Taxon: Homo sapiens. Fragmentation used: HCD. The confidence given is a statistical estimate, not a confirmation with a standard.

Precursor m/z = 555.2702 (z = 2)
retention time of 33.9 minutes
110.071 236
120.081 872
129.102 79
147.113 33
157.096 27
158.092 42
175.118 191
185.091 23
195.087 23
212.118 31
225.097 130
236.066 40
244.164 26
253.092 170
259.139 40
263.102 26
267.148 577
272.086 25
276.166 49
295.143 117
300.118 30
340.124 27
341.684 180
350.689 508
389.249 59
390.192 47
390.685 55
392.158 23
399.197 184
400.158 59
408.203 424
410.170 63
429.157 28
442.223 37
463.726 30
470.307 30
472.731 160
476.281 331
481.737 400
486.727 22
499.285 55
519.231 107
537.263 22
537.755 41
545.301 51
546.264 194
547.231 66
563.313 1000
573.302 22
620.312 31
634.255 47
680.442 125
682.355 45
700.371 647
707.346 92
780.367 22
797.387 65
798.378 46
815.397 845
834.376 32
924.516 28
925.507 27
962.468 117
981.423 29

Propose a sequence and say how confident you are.
FFDHSSLTR 0.99

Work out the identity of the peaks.
175.118 = y1, 276.166 = y2, 389.249 = y3, 476.281 = y4, 563.313 = y5, 700.371 = y6, 350.689 = y6++, 815.397 = y7, 408.203 = y7++, 962.468 = y8, 481.737 = y8++, 295.143 = b2, 410.170 = b3, 547.231 = b4, 634.255 = b5, 834.376 = b7, 158.092 = y1-NH3, 259.139 = y2-NH3, 545.301 = y5-H2O, 682.355 = y6-H2O, 341.684 = y6-H2O++, 797.387 = y7-H2O, 798.378 = y7-NH3, 399.197 = y7-H2O++, 472.731 = y8-H2O++, 392.158 = b3-H2O, 267.148 = a2, 519.231 = a4, 546.264 = parent-H2O++, 225.097 = internal HS, 253.092 = internal DH, 263.102 = internal FD, 340.124 = internal DHS, 400.158 = internal FDH, 110.071 = H immonium, 120.081 = F immonium

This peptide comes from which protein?
Zinc finger protein 2 (ZNF2, Q9BSG1), residues 182 to 190.